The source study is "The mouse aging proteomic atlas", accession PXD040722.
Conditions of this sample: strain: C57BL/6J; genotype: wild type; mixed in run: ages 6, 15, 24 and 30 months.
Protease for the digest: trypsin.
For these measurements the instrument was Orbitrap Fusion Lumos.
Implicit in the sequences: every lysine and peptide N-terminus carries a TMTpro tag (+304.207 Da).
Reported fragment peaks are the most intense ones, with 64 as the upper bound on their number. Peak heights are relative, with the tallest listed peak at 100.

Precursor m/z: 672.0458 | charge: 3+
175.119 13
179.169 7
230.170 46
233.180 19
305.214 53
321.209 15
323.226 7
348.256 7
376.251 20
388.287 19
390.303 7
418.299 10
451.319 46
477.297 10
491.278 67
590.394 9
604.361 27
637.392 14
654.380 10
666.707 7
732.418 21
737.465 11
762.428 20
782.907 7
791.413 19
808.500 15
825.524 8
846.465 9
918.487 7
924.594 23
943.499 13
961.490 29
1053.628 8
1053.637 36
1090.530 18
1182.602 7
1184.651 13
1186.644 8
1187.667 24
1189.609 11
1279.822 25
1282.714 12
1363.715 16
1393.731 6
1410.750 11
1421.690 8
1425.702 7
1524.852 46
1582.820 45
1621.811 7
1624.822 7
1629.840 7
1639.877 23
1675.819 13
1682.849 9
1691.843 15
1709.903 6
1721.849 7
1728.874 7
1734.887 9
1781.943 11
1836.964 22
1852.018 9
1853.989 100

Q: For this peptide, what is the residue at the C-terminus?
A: Residue: lysine (K).

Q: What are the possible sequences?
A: ADLQNDEVAFRK (secure, 99%)

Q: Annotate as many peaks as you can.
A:
| m/z | ion |
|---|---|
| 305.21 | intact tag |
| 348.26 | a1 |
| 376.25 | b1 |
| 451.32 | y1 |
| 491.28 | b2 |
| 590.39 | y2-NH3 |
| 604.36 | b3 |
| 732.42 | b4 |
| 737.47 | y3-NH3 |
| 762.43 | y10 2+ |
| 808.50 | y4-NH3 |
| 825.52 | y4 |
| 846.47 | b5 |
| 924.59 | y5 |
| 961.49 | b6 |
| 1053.64 | y6 |
| 1090.53 | b7 |
| 1189.61 | b8 |
| 1282.71 | y8 |
| 1393.73 | y9-NH3 |

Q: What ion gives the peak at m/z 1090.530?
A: The peak at m/z 1090.530 is b7: the first 7 residues (ADLQNDE), charge 1+.

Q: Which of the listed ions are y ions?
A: y1, y4, y5, y6, y8 and y10.

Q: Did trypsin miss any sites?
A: Yes; the enzyme missed 1, after R11.

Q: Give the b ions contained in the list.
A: b1, b2, b3, b4, b5, b6, b7 and b8.